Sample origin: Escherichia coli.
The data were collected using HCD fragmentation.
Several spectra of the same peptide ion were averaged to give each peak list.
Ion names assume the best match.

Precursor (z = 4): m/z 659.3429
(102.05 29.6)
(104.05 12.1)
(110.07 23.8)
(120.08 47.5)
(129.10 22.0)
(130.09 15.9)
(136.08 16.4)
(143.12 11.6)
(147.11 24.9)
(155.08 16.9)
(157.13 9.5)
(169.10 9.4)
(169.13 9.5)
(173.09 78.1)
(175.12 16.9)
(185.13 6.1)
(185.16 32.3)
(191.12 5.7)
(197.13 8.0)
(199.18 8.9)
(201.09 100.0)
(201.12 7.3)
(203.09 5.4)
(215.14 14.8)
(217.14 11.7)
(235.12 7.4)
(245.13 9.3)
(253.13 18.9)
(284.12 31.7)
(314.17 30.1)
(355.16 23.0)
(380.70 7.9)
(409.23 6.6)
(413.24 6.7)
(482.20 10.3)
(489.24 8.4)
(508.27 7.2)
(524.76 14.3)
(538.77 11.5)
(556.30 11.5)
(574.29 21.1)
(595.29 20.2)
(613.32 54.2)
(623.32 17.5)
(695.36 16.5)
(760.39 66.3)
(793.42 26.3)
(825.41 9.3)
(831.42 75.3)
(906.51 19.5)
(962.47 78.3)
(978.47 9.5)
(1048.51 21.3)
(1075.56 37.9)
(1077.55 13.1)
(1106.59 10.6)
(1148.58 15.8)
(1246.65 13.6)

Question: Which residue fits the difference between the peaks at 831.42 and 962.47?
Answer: Observed 131.05, residue mass 131.04, matched to methionine (M).

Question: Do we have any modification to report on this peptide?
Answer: The answer is no.

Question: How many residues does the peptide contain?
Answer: 25 residues in total.

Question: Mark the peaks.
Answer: y2 +PH 253.13; y3 +R 409.23; y4 +F 556.30; y5 +G 613.32; y6 +F 760.39; y6^2 380.70; y7 +A 831.42; y8 +M 962.47; y9 +I 1075.56; b2 +AE 201.09; b3 +I 314.17; b4 +V 413.24; b11 1106.59; b14^2 +PAD 695.36; y2-H2O 235.12; a2 173.09; internal PA 169.10; internal VP-CO 169.13; internal VP 197.13; internal MA 203.09; internal IM-CO 217.14; internal IM 245.13; internal PAD 284.12; internal PADA 355.16; internal FGFR 508.27; Imm-E 102.05; Imm-M 104.05; Imm-H 110.07; Imm-F 120.08

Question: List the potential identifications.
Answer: AEIVAGSEHIVPADAVIMAFGFRPH - secure, 99%

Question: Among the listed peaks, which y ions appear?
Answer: y2, y3, y4, y5, y6, y7, y8 and y9.